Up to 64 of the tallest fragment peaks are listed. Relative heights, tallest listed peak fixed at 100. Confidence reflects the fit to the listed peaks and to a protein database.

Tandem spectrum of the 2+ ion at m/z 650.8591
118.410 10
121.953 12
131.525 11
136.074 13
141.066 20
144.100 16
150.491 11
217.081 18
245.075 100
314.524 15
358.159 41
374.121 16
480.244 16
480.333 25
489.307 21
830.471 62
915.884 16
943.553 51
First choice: DLEIEVEGLRK
Probability correct: 0.60
Not ruled out: none of these (prob. 0.40)
Annotated peaks: {"y7": 830.471, "y8": 943.553, "b3": 358.159}

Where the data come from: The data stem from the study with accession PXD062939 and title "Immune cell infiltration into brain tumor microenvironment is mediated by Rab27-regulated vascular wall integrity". The specimen is from Mus musculus. Conditions of this sample: genotype: Rab27a/b double heterozygous; time: 3 months of age. Digestion of the proteins employed trypsin. Measurements were performed with Orbitrap Fusion as the instrument.